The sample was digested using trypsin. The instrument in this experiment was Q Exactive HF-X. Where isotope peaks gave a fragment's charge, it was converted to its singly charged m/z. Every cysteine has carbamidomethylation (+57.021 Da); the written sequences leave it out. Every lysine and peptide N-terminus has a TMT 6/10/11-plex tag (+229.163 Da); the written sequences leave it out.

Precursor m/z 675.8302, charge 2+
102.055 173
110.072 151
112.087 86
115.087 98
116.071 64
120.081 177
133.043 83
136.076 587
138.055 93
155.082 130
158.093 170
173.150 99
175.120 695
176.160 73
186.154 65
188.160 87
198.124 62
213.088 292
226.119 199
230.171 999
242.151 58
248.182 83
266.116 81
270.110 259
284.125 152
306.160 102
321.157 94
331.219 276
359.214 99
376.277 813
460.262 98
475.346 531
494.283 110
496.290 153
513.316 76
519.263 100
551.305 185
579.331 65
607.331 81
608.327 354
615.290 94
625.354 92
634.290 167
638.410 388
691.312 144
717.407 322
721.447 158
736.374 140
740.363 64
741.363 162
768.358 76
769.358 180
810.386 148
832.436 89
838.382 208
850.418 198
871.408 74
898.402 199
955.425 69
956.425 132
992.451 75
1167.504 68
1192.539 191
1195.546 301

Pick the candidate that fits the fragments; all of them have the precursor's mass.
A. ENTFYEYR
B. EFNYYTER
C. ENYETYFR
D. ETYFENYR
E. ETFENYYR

E

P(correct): 99%
Marked peaks: 175.120 = y1; 615.290 = y4; 992.451 = y7; 359.214 = b1; 460.262 = b2; 607.331 = b3; 736.374 = b4; 850.418 = b5; 158.093 = y1-NH3; 321.157 = y2-NH3; 331.219 = a1; 579.331 = a3; 102.055 = imm E; 112.087 = imm R-NH3; 120.081 = imm F; 136.076 = imm Y; 230.171 = intact tag